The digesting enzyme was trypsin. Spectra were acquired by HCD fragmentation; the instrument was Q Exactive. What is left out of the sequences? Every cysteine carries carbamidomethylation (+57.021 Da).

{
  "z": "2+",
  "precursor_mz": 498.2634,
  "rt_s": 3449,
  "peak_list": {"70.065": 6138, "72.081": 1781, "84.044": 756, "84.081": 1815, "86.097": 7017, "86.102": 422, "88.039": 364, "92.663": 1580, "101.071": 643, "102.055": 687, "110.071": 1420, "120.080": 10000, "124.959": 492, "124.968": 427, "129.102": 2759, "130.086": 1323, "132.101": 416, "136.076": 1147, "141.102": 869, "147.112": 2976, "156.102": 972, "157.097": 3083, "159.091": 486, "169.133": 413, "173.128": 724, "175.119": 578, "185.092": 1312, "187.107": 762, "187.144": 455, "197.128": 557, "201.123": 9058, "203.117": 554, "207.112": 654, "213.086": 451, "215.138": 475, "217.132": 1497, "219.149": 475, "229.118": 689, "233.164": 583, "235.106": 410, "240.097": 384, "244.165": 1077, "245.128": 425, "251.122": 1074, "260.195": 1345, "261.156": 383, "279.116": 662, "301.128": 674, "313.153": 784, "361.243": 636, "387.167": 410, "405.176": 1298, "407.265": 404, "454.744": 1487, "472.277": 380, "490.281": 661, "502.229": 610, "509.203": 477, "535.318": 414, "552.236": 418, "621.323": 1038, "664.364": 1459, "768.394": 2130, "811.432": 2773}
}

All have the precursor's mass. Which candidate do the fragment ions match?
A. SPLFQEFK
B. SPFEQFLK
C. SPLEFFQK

Answer B: SPFEQFLK. Matched fragment ions of the b and y series: 4 for A, 8 for B and 4 for C.

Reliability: firm
Peak identities: y1 = 147.112, y2 = 260.195, y3 = 407.265, y4 = 535.318, y5 = 664.364, y6 = 811.432, y7++ = 454.744, b2 = 185.092, y1-H2O = 129.102, y1-NH3 = 130.086, a2 = 157.097, PF-CO internal = 217.132, PF internal = 245.128, FEQ-H2O internal = 387.167, FEQ internal = 405.176, PFEQ internal = 502.229, Imm-P = 70.065, Imm-E-H2O = 84.044, Imm-K-NH3 = 84.081, Imm-L/I = 86.097, Imm-Q = 101.071, Imm-E = 102.055, Imm-F = 120.080